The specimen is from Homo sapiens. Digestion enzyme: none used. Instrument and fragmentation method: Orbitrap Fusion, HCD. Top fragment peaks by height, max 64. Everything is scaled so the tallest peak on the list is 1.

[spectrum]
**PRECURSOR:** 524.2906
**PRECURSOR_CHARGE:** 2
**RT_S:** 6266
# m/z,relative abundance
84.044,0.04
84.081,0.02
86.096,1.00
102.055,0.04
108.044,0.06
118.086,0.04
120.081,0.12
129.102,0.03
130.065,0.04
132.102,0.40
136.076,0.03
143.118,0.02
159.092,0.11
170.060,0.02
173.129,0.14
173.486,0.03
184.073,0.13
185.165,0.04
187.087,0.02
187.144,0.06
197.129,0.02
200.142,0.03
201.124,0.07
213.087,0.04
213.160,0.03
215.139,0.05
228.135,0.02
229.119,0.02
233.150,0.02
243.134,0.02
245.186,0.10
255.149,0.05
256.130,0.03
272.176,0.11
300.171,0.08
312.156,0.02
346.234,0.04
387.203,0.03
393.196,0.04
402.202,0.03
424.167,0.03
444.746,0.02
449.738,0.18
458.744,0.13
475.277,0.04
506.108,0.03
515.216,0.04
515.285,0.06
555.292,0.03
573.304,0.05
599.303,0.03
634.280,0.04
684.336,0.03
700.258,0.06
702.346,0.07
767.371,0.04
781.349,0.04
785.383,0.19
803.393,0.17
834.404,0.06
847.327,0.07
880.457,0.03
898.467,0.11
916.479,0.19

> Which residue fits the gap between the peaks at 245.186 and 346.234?
Observed difference: 101.048. Matching residue: threonine (T). Residue mass: 101.048.

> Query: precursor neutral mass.
Applying (m/z − 1.00728) × 2 yields 1046.567 Da.

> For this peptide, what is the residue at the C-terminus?
Leucine or isoleucine, i.e. L/I.

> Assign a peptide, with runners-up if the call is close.
1) WLSSVETLL (confident)

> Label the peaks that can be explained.
84.044 = immonium E-H2O, 86.096 = immonium L/I, 102.055 = immonium E, 132.102 = y(1), 159.092 = immonium W, 173.129 = int LS-CO, 187.144 = int TL-CO, 197.129 = int TL-H2O, 201.124 = int LS, 215.139 = int TL, 229.119 = int VE, 245.186 = y(2), 272.176 = a(2), 300.171 = b(2), 346.234 = y(3), 387.203 = b(3), 475.277 = y(4), 515.285 = parent-H2O 2+, 555.292 = b(5)-H2O, 573.304 = b(5), 684.336 = b(6)-H2O, 702.346 = b(6), 785.383 = b(7)-H2O, 803.393 = b(7), 898.467 = b(8)-H2O, 916.479 = b(8)

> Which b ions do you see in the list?
b2, b3, b5, b6, b7 and b8.